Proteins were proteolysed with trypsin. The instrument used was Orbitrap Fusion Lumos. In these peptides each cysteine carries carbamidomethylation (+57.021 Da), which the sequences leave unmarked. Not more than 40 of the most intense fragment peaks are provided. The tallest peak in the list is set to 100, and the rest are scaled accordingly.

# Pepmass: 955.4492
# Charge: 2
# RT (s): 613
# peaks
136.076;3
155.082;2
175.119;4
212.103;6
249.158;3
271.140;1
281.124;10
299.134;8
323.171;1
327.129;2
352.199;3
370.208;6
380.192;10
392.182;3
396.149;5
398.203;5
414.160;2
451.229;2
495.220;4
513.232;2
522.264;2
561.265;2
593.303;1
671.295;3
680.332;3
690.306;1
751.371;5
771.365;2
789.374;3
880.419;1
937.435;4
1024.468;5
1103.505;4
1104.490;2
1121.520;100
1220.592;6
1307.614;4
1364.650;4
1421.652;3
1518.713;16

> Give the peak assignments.
y1 175.119
y3 451.229
y4 522.264
y5 593.303
y6 680.332
y7 751.371
y8 880.419
y9 937.435
y10 1024.468
y11 1121.520
y11^2 561.265
y12 1220.592
y13 1307.614
y14 1364.650
y15 1421.652
y16 1518.713
b3 392.182
b7 690.306
b8 789.374
y11-H2O 1103.505
y11-NH3 1104.490
b8-H2O 771.365
a2 249.158
int. PG 155.082
int. PGG 212.103
int. PGGS 299.134
int. DPGG 327.129
int. PGGSV 398.203
Y immonium 136.076

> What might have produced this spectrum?
IYDPGGSVPSGEASAAFER
Probability correct: 99%

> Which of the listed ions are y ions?
y1, y3, y4, y5, y6, y7, y8, y9, y10, y11, y12, y13, y14, y15 and y16.

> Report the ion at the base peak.
The peak at m/z 1121.520 is y11: the last 11 residues (PSGEASAAFER), charge 1+.

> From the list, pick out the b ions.
b3, b7 and b8.

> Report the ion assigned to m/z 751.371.
The peak at m/z 751.371 is y7: the last 7 residues (ASAAFER), charge 1+.